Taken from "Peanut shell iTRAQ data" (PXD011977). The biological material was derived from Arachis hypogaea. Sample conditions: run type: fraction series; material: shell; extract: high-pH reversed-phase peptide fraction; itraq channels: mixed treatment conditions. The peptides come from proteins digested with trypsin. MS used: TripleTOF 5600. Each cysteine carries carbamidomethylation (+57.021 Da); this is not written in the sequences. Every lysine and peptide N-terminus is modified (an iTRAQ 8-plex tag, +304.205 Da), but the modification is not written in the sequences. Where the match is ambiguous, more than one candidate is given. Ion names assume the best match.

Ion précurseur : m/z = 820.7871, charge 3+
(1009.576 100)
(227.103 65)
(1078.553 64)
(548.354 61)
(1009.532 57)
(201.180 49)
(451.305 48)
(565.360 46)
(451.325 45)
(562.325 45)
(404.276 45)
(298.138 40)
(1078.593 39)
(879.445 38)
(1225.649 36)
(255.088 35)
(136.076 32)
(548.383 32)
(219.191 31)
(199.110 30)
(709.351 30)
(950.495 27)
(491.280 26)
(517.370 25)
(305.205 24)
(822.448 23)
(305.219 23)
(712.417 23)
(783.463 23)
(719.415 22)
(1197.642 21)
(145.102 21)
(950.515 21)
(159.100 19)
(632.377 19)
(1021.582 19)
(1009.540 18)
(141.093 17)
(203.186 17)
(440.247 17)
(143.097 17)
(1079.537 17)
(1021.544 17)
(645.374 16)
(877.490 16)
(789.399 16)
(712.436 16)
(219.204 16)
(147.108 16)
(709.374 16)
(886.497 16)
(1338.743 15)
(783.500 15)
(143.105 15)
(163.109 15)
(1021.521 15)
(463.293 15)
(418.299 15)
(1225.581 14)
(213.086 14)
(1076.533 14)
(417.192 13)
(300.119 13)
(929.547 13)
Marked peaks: y1 at 451.325, y2 at 565.360, y3 at 712.436, y4 at 783.463, y6 at 1009.576, b2 at 562.325, b3 at 709.374, b4 at 822.448, b6 at 950.515, b7 at 1021.544, b8 at 1078.553, b9 at 1225.649, b10 at 1338.743, b3-64 at 645.374, a1 at 463.293, a9 at 1197.642
Match: WAM[+15.9949]LGAAGFIIPEAFNK
Match confidence: 99%
Mods: oxidation on M3; Formula: C102[13C]14H178N26[15N]2O28S; Calculated monoisotopic mass: 2459.3496 Da; Precursor error: -4.1 ppm; Intensity explained: 30%; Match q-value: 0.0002; Observed mass: 2459.339 Da; Stretches of unproven order: W1-A2, G5-A6, P12-E13